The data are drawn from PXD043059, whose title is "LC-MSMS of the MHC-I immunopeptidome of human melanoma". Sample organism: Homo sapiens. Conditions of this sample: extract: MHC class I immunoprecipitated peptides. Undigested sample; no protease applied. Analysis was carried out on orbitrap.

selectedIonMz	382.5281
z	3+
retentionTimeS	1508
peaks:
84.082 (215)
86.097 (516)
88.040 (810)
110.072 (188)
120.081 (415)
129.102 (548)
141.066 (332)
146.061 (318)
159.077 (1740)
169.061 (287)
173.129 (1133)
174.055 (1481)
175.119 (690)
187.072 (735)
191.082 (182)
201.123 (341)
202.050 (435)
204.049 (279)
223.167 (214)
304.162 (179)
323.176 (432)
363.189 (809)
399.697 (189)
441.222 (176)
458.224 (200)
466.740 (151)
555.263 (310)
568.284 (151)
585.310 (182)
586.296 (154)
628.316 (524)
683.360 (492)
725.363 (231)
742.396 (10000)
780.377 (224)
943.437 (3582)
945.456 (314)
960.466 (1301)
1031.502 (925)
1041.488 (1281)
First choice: SIFDKNHER
Reliability: 99%
Modified residues: none
Backbone bonds with an ion: 7 of 8
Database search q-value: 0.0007
Precursor neutral mass: 1144.562 Da
Fragment ions:
imm. K-NH3	84.082
imm. L/I	86.097
imm. D	88.040
imm. H	110.072
imm. F	120.081
a2	173.129
y1	175.119
b2	201.123
y2	304.162
y6++	399.697
y3	441.222
y4	555.263
y5	683.360
y6-H2O	780.377
y7	945.456